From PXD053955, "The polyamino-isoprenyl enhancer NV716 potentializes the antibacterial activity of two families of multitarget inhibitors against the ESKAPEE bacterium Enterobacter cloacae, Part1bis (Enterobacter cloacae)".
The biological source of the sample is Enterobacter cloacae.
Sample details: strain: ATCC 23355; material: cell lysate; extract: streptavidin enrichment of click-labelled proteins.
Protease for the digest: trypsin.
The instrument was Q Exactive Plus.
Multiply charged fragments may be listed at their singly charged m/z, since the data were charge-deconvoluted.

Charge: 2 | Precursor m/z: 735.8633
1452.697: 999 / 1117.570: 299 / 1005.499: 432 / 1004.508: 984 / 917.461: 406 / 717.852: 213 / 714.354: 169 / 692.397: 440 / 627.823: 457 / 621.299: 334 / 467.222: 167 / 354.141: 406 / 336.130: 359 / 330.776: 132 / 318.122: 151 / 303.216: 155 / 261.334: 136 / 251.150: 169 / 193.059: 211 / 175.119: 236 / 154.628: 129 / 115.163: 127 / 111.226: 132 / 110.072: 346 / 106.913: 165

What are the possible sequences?
ESHLSGEAEVEKR
Conf.: almost certain, 99%
Could also be: n/a

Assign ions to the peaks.
- Imm-H, 110.07
- y1, 175.12
- internal-HL, 251.15
- y2, 303.22
- b3-H2O, 336.13
- b3, 354.14
- b4, 467.22
- y11^2+, 627.82
- y8, 917.46
- y9, 1004.51
- y10, 1117.57

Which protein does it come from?
Cell division protein FtsA (ftsA, A0A427KMC6), residues 388 to 400.

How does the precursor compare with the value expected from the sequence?
The calculated m/z equals 735.8628; accordingly, the error equals +0.7 ppm.